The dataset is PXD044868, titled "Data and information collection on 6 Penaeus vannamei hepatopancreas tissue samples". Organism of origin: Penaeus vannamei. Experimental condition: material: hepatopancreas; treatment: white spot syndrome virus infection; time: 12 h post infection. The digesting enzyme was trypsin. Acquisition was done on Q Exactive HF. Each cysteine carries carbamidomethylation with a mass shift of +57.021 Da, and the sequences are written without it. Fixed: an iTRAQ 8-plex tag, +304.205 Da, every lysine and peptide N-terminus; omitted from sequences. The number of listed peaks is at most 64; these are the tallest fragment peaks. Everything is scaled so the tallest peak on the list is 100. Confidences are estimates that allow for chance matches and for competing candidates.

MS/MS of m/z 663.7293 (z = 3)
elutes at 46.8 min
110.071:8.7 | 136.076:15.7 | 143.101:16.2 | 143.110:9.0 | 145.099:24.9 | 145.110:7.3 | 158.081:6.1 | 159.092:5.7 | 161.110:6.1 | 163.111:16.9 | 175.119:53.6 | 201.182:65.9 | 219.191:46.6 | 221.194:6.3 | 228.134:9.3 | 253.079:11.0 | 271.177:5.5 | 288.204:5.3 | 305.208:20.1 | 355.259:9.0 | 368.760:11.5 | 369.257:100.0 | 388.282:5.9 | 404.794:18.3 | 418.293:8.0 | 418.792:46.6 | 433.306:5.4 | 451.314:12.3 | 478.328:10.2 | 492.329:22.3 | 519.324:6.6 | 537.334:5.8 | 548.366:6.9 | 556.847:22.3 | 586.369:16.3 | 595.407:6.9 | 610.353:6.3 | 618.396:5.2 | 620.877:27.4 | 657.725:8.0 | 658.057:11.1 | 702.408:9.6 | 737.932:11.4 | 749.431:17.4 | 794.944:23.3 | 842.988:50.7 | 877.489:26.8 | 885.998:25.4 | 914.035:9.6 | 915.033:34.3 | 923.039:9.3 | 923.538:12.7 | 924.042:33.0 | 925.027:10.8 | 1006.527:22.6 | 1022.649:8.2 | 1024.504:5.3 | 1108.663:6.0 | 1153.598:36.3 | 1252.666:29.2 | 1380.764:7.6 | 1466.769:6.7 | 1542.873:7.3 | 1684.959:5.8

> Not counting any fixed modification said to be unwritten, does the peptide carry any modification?
No modifications to list.

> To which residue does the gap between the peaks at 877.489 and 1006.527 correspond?
A gap of 129.038 fits glutamate (E), residue mass 129.043.

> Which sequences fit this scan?
  KVFEQYANILR - confident

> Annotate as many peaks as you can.
  136.076 Y immonium
  175.119 y1
  228.134 NI internal
  271.177 y2-NH3
  288.204 y2
  369.257 b1²⁺
  418.792 b2²⁺
  492.329 b3²⁺
  556.847 b4²⁺
  586.369 y5
  620.877 b5²⁺
  657.725 precursor-H2O³⁺
  658.057 precursor-NH3³⁺
  702.408 b6²⁺
  737.932 b7²⁺
  749.431 y6
  794.944 b8²⁺
  842.988 b9-NH3²⁺
  877.489 y7
  1006.527 y8
  1153.598 y9
  1252.666 y10
  1684.959 b9-NH3

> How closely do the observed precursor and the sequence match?
The calculated m/z is 663.7296, so the error is -0.4 ppm.